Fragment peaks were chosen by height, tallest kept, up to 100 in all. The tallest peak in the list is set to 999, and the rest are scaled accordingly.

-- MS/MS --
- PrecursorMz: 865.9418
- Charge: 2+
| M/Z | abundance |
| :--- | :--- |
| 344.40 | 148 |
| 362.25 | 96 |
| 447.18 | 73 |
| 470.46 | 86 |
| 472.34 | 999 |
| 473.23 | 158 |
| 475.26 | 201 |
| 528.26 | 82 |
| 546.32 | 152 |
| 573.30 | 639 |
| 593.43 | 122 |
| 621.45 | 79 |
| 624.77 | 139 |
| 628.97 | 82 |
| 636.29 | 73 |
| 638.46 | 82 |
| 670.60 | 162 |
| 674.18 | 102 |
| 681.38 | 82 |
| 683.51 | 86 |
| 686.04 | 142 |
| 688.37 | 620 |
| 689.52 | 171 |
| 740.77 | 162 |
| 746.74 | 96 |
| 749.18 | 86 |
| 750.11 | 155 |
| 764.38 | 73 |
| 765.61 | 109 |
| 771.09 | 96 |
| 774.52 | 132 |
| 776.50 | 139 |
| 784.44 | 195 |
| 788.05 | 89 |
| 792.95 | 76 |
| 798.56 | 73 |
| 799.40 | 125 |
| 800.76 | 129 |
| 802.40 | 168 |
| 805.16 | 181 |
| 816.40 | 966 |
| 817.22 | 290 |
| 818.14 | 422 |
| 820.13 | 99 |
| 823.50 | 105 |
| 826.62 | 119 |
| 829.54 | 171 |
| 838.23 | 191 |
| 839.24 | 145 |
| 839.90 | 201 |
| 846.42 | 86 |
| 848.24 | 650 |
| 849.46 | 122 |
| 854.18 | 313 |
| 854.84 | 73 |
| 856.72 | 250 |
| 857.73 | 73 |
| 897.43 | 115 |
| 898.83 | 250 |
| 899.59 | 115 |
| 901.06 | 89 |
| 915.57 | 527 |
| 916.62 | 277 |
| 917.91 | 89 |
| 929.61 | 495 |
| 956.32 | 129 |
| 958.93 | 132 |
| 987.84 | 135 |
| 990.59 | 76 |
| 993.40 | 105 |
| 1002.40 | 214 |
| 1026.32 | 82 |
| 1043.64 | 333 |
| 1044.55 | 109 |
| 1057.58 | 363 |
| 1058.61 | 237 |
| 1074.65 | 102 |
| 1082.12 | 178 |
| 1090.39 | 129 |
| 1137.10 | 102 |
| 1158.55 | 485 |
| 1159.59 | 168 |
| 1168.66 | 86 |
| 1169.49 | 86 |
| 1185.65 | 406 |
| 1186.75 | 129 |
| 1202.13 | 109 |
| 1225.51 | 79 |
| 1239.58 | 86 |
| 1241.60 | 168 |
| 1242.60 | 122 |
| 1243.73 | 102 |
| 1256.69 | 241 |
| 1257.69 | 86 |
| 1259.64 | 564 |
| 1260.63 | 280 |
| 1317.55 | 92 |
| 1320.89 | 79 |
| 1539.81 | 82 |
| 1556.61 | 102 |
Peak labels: 362.25 is b3; 447.18 is a4; 472.34 is y4; 473.23 is y4 isotope; 475.26 is b4; 528.26 is b5-H2O; 546.32 is b5; 573.30 is y5; 593.43 is y10++; 628.97 is y11++; 688.37 is y6; 689.52 is y6 isotope; 750.11 is y13++; 784.44 is b7-H2O; 798.56 is y7-H2O; 799.40 is y7-NH3; 802.40 is b7; 816.40 is y7; 817.22 is y7 isotope; 897.43 is b8-H2O; 915.57 is b8; 916.62 is b8 isotope; 929.61 is y8; 1043.64 is b9; 1044.55 is b9 isotope; 1057.58 is y9; 1058.61 is y9 isotope; 1158.55 is b10; 1159.59 is b10 isotope; 1168.66 is y10-NH3; 1185.65 is y10; 1186.75 is y10 isotope; 1241.60 is b11-H2O; 1256.69 is y11; 1257.69 is y11 isotope; 1259.64 is b11; 1260.63 is b11 isotope; 1539.81 is b14-NH3
Peptide: MTELAQQIQDTPSLR - 99%
Mods: none
Calculated mass: 1729.8669 Da
Precursor mass error: +1.2 ppm
Intensity explained: 56%
Backbone bonds with an ion: 10 of 14
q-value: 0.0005
Measured neutral mass: 1729.869 Da
Order not fixed by the main ion series: M1-T2, P12-R15

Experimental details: The study covers Bathymodiolus thermophilus and Bathymodiolus azoricus. Recorded for this sample: material: gill tissue. Protease for the digest: trypsin. Fragment masses are of low resolution, good to about 0.5 m/z.